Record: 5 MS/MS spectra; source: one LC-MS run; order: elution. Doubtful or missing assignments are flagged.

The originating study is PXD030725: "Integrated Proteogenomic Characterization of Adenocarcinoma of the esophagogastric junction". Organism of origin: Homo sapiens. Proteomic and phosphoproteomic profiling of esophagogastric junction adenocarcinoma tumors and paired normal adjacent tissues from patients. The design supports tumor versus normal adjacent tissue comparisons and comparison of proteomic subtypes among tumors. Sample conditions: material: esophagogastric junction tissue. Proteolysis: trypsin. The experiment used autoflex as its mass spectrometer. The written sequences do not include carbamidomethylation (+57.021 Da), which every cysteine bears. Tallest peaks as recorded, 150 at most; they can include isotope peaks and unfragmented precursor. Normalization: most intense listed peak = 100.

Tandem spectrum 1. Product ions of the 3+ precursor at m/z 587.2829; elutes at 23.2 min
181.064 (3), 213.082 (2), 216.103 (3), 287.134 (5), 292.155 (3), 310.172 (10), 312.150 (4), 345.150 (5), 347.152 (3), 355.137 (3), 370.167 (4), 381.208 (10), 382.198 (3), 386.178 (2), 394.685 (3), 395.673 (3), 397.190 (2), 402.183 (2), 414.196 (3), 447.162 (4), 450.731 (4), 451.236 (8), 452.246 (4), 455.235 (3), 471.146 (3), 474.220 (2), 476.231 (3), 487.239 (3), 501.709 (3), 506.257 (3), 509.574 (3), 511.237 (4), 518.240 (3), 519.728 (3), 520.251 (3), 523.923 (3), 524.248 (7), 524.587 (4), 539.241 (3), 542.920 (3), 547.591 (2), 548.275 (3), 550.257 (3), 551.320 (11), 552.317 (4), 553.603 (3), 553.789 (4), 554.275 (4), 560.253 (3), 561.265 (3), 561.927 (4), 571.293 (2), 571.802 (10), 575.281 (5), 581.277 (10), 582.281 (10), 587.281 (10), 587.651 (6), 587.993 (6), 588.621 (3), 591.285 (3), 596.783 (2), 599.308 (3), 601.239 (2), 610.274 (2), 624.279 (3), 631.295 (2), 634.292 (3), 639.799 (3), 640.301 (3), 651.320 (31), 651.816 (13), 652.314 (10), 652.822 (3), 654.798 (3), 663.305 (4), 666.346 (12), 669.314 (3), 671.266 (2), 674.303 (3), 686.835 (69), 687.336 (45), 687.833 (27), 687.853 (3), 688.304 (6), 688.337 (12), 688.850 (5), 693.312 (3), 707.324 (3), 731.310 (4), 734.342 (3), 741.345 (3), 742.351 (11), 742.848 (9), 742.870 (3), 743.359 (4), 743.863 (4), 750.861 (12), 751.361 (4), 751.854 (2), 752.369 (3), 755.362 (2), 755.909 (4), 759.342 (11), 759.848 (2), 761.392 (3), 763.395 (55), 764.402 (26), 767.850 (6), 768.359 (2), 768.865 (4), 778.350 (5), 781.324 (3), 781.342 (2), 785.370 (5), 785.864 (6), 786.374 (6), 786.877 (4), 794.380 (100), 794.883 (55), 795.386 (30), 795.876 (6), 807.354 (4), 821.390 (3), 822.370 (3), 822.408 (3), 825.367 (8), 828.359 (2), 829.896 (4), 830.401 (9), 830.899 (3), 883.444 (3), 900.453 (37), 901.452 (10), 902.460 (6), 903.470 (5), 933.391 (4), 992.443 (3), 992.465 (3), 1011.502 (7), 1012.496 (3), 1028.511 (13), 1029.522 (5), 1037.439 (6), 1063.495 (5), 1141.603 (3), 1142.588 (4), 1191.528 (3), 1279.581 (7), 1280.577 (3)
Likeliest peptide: TASQACLQHPDVAAYK
Conf.: firm, 99%
Calculated monoisotopic mass: 1758.8359 Da | Precursor error: -5.1 ppm | Order taken from the database: none
Assigned peaks:
- 310.172: y2
- 381.208: y3
- 452.246: y4
- 551.320: y5
- 666.346: y6
- 763.395: y7
- 382.198: y7^2
- 900.453: y8
- 450.731: y8^2
- 1028.511: y9
- 1141.603: y10
- 571.293: y10^2
- 651.320: y11^2
- 686.835: y12^2
- 750.861: y13^2
- 794.380: y14^2
- 829.896: y15^2
- 553.603: y15^3
- 654.798: b12^2
- 807.354: b15^2
- 883.444: y8-NH3
- 1011.502: y9-NH3
- 506.257: y9-NH3^2
- 742.351: y13-NH3^2
- 785.370: y14-H2O^2
- 785.864: y14-NH3^2
- 821.390: y15-NH3^2
- 370.167: b4-H2O
- 601.239: b6-H2O
- 539.241: b10-NH3^2
- 1191.528: b11-H2O
- 581.277: precursor-H2O^3
- 587.281: precursor^3
- 287.134: internal ASQ
- 447.162: internal SQAC
- 651.816: y11^2+i
- 652.314: y11^2+2i
- 652.822: y11^2+3i
- 687.336: y12^2+i
- 687.833: y12^2+2i
- 688.337: y12^2+3i
- 742.848: y13-NH3^2+i
- 751.361: y13^2+i
- 764.402: y7+i
- 794.883: y14^2+i
- 795.386: y14^2+2i
- 901.452: y8+i
- 902.460: y8+2i
- 903.470: y8+3i
- 1029.522: y9+i

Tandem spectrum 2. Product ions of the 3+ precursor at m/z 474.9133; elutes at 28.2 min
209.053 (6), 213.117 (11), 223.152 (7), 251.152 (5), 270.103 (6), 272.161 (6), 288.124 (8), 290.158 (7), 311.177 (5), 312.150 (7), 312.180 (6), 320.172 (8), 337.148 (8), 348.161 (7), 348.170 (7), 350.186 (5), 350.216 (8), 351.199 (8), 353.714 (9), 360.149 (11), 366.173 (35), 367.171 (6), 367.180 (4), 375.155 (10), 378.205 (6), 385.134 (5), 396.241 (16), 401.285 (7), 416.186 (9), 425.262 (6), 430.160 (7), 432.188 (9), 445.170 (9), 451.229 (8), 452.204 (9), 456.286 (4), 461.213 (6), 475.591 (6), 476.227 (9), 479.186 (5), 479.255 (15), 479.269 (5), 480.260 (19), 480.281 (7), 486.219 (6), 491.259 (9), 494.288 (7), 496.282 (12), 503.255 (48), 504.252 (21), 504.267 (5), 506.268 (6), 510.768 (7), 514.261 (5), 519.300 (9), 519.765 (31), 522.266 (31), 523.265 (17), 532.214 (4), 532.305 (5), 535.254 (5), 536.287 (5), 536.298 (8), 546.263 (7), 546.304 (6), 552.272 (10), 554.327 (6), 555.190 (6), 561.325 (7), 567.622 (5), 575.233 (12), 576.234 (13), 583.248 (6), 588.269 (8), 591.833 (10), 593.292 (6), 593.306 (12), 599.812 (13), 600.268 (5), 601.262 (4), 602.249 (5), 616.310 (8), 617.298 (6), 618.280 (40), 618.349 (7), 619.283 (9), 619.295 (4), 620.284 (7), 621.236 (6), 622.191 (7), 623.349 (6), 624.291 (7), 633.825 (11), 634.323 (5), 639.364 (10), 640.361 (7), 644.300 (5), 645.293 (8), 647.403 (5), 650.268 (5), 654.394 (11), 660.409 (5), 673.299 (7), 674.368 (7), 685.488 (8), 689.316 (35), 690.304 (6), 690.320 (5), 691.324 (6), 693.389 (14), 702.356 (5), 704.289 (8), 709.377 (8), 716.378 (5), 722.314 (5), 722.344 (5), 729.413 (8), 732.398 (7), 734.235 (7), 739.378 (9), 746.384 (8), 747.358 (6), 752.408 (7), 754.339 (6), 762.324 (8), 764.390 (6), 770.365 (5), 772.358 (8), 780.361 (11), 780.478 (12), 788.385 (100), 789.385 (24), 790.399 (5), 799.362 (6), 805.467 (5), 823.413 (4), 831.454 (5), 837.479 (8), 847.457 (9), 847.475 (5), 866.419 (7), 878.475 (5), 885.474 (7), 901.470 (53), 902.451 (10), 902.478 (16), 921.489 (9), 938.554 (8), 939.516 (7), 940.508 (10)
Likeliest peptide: GVEVHIVADAT(-18.01)SSR
Conf.: speculative, 35%
Close rivals: GVEVHIVADATS(-18.01)SR (speculative, 25%); GVEVHIVADATSS(-18.01)R (speculative, 25%)
Assigned peaks (best match):
- 503.255: y5
- 618.280: y6
- 689.316: y7
- 788.385: y8
- 901.470: y9
- 519.765: y10^2
- 633.825: y12^2
- 522.266: b5
- 600.268: y6-H2O
- 601.262: y6-NH3
- 510.768: y10-H2O^2
- 350.216: internal VHI
- 366.173: internal EVH
- 479.255: internal EVHI
- 367.180: internal EVH+i
- 523.265: b5+i
- 619.283: y6+i
- 620.284: y6+2i
- 634.323: y12^2+i
- 690.320: y7+i
- 789.385: y8+i
- 902.478: y9+i

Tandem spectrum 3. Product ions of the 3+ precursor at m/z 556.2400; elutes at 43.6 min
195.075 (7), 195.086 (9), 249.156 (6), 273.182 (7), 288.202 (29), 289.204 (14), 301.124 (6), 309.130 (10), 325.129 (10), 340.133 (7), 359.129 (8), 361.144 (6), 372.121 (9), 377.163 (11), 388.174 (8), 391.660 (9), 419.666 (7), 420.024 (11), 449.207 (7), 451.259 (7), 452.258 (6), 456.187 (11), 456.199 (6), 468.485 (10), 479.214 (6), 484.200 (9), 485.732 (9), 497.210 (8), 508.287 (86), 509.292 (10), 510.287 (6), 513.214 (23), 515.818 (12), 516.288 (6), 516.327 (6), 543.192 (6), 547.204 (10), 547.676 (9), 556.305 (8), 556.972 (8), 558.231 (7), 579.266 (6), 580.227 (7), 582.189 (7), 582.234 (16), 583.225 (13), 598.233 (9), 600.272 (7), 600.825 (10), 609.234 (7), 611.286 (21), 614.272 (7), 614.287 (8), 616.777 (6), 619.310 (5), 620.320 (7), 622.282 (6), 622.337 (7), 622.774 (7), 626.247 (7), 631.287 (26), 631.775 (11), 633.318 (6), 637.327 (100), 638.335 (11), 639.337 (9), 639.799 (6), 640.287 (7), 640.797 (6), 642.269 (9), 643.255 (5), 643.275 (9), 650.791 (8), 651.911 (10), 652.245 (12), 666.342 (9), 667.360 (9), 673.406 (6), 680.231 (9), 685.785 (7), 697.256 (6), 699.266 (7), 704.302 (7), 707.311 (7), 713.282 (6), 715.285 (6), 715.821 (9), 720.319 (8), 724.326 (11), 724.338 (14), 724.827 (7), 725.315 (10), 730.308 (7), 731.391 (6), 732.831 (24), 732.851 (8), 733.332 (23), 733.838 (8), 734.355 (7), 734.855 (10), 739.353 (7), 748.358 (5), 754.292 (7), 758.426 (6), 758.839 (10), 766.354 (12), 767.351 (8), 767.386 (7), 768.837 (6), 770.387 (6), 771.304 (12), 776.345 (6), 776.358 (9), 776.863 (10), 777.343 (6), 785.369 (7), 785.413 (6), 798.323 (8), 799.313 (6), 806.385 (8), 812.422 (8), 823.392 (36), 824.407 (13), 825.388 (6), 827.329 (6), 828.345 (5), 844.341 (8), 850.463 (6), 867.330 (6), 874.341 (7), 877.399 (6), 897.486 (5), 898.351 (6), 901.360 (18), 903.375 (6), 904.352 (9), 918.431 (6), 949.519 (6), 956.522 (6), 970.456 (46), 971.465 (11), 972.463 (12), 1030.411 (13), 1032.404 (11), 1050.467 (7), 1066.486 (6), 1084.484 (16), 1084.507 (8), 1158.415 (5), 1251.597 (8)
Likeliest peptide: N(+0.98)SWGHNFGEEGYIR
Conf.: firm, 98%
Calculated monoisotopic mass: 1665.7172 Da | Precursor error: -11.4 ppm | Order taken from the database: I13-R14
Assigned peaks:
- 288.202: y2
- 451.259: y3
- 508.287: y4
- 637.327: y5
- 823.392: y7
- 970.456: y8
- 485.732: y8^2
- 1084.507: y9
- 611.286: y10^2
- 639.799: y11^2
- 732.831: y12^2
- 776.358: y13^2
- 583.225: b5
- 697.256: b6
- 844.341: b7
- 901.360: b8
- 1030.411: b9
- 580.227: b10^2
- 619.310: y5-H2O
- 748.358: y6-H2O
- 1066.486: y9-H2O
- 631.287: y11-NH3^2
- 724.326: y12-NH3^2
- 372.121: b3-NH3
- 680.231: b6-NH3
- 340.133: b6-H2O^2
- 361.144: a3
- 195.086: internal GH
- 309.130: internal GHN
- 456.199: internal GHNF
- 509.292: y4+i
- 638.335: y5+i
- 724.827: y12-NH3^2+i
- 733.332: y12^2+i
- 733.838: y12^2+2i
- 776.863: y13^2+i
- 971.465: y8+i
- 972.463: y8+2i

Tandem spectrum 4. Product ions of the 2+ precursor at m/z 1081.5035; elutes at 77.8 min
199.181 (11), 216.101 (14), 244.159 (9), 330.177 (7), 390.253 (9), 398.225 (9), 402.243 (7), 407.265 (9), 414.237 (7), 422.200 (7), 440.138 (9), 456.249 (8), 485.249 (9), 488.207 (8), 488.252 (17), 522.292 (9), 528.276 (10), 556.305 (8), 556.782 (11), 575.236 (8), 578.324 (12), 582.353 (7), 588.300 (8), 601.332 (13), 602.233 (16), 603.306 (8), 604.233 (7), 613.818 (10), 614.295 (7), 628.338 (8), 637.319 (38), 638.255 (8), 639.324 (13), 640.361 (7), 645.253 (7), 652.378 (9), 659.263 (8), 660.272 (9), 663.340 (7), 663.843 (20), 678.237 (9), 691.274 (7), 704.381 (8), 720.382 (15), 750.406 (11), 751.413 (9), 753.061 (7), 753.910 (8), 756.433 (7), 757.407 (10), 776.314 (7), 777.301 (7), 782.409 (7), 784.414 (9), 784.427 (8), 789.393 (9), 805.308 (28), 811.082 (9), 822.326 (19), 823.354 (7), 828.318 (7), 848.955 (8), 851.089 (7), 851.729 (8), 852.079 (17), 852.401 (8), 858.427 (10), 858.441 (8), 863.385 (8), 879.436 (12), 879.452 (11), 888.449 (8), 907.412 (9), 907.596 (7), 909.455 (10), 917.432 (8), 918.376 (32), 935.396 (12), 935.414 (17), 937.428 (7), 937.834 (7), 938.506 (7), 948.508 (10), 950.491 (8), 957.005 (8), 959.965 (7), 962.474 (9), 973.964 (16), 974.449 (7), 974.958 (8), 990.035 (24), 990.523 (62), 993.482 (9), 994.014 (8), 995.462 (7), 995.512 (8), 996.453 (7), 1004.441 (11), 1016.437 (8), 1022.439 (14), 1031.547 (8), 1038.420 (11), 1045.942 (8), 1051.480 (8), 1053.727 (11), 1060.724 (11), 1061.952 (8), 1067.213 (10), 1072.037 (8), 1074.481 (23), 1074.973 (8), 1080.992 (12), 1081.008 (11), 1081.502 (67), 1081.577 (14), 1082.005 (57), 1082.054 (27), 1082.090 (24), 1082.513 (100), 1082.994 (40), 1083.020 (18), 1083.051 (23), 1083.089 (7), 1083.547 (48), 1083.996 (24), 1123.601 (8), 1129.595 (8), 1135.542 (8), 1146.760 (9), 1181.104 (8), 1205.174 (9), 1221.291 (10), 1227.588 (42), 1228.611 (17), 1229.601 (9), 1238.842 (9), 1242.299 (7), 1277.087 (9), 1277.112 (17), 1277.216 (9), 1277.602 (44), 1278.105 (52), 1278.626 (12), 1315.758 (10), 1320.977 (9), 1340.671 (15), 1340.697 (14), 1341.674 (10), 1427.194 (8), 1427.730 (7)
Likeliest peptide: VDTDGNGYISFNELN(+0.98)DLFK
Conf.: firm, 98%
Calculated monoisotopic mass: 2160.9851 Da | Precursor error: +3.4 ppm | Order taken from the database: V1-D2, T3-G7, L17-K19
Assigned peaks:
- 407.265: y3
- 522.292: y4
- 637.319: y5
- 750.406: y6
- 879.452: y7
- 993.482: y8
- 1227.588: y10
- 614.295: y10^2
- 1340.671: y11
- 974.449: y17^2
- 659.263: b7
- 822.326: b8
- 935.414: b9
- 1022.439: b10
- 805.308: b8-NH3
- 918.376: b9-NH3
- 1004.441: b10-H2O
- 907.412: a9
- 1081.502: precursor^2
- 751.413: y6+i
- 974.958: y17^2+i
- 1082.005: precursor^2+i
- 1082.513: precursor^2+2i
- 1083.020: precursor^2+3i
- 1341.674: y11+i

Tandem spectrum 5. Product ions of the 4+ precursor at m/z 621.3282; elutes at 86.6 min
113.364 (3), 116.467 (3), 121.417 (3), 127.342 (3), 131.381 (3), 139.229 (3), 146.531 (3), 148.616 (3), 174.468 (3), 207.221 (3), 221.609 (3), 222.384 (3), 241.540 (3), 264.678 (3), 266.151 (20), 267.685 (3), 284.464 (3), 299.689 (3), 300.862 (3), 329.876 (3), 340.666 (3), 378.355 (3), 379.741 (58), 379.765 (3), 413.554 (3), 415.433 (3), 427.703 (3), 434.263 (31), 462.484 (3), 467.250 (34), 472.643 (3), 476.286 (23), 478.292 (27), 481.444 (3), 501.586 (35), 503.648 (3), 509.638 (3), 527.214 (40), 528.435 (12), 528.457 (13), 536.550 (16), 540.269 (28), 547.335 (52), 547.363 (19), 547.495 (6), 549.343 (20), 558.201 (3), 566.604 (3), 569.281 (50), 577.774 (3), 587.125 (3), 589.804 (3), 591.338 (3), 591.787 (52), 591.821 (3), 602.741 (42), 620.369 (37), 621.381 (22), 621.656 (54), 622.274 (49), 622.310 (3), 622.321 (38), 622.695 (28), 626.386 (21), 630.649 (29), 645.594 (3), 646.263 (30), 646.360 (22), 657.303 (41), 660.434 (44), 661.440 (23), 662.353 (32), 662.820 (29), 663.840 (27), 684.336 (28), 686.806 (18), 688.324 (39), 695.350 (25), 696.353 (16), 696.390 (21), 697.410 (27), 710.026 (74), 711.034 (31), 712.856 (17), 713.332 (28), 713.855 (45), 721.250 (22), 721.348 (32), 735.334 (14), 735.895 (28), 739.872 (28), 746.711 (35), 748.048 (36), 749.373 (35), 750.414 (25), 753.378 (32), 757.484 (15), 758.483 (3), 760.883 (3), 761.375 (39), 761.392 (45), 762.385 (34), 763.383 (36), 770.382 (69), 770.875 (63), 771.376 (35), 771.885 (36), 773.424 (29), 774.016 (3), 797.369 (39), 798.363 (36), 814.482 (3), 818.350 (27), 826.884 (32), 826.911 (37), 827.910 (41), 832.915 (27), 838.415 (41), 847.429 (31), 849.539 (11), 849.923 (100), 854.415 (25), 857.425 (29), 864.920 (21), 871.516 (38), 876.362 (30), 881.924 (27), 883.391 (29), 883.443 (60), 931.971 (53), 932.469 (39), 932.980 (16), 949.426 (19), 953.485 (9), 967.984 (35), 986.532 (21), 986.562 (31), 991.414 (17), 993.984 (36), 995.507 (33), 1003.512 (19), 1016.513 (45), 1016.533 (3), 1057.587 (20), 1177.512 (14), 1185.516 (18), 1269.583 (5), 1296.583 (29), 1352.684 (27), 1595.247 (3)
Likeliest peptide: LLQPPAPIMPLDTNWPLLTVSK plus a calcium ion in place of two protons (+37.947 Da), site not determined
Conf.: tentative, 40%
Close rivals: something else (tentative, 60%)
Assigned peaks:
- 434.263: y4
- 547.335: y5
- 660.434: y6
- 757.484: y7
- 1057.587: y9
- 712.856: y12^2
- 761.392: y13^2
- 826.911: y14^2
- 883.443: y15^2
- 931.971: y16^2
- 549.343: b5
- 661.440: y6+i
- 758.483: y7+i
- 932.469: y16^2+i